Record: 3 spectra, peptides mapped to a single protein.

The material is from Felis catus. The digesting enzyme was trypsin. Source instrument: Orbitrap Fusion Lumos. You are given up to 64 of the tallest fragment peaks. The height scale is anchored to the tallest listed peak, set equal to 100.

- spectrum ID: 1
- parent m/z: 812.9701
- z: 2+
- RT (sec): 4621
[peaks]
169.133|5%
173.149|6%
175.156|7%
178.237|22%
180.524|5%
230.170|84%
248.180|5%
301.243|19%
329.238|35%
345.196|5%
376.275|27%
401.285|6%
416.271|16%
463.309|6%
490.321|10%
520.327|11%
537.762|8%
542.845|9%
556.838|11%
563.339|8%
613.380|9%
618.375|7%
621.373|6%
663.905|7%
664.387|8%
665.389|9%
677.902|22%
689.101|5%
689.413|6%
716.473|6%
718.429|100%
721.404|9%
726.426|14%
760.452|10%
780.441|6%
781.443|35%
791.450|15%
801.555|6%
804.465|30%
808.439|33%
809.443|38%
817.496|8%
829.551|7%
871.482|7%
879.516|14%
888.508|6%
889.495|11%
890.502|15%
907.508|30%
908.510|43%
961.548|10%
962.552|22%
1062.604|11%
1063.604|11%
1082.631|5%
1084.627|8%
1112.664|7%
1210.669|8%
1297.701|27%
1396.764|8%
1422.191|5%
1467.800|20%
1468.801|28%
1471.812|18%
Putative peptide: (tmt)-VSFTGSVPTGSK(tmt)
Chance of being right: 0.99
Not ruled out: n/a
Matched peaks: 376.275 is y1; 463.309 is y2; 520.327 is y3; 621.373 is y4; 718.429 is y5; 817.496 is y6; 961.548 is y8; 1062.604 is y9; 329.238 is b1; 416.271 is b2; 563.339 is b3; 664.387 is b4; 721.404 is b5; 808.439 is b6; 907.508 is b7; 889.495 is b7-18; 301.243 is a1; 780.441 is a6; 879.516 is a7; 230.170 is cleaved tag; 1063.604 is y9 13C

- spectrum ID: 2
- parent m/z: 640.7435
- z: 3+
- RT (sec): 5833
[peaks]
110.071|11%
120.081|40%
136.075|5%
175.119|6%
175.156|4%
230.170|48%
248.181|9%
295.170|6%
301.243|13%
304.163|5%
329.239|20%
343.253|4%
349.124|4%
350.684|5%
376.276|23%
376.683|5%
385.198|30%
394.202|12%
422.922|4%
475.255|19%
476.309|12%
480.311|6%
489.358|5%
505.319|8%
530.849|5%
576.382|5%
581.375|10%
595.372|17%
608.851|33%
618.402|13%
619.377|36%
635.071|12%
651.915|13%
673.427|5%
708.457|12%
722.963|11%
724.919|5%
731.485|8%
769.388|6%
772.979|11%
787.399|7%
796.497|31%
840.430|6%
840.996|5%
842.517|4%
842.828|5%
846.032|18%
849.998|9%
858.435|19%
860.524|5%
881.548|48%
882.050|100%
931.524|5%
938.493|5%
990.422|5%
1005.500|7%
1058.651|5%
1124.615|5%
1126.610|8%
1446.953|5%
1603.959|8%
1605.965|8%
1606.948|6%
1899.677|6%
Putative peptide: (tmt)-VFVQK(tmt)EILEK(tmt)
Chance of being right: 0.99
Not ruled out: n/a
Matched peaks: 376.276 is y1; 505.319 is y2; 618.402 is y3; 731.485 is y4; 860.524 is y5; 673.427 is y7^2; 722.963 is y8^2; 796.497 is y9^2; 329.239 is b1; 476.309 is b2; 530.849 is b5^2; 595.372 is b6^2; 651.915 is b7^2; 708.457 is b8^2; 772.979 is b9^2; 842.517 is y5-18; 301.243 is a1; 635.071 is prec-17^3; 120.081 is F immonium; 230.170 is cleaved tag

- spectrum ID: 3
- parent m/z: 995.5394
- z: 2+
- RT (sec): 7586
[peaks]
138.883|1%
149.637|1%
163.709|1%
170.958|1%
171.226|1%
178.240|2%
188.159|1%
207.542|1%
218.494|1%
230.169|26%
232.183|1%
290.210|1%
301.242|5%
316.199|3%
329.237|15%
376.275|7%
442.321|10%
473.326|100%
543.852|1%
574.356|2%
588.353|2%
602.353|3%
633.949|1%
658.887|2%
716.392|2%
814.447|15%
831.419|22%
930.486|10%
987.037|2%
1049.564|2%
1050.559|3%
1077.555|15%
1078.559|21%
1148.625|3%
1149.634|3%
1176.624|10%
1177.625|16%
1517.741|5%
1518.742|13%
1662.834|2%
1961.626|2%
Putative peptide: (tmt)-VLC(cam)GGDVFVPEDPK(tmt)
Chance of being right: 0.99
Not ruled out: n/a
Matched peaks: 376.275 is y1; 473.326 is y2; 588.353 is y3; 814.447 is y5; 329.237 is b1; 442.321 is b2; 602.353 is b3; 716.392 is b5; 831.419 is b6; 930.486 is b7; 1077.555 is b8; 1176.624 is b9; 1517.741 is b12; 301.242 is a1; 574.356 is a3; 1049.564 is a8; 1148.625 is a9; 230.169 is cleaved tag; 1078.559 is b8 13C; 1149.634 is a9 13C

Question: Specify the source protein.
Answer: Aldehyde dehydrogenase domain-containing protein (ALDH9A1, A0ABI7W1L9).

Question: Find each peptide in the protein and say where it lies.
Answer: VSFTGSVPTGSK (207-218), VFVQKEILEK (273-282), VLCGGDVFVPEDPK (332-345).

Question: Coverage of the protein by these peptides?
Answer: 36/519 residues (7%).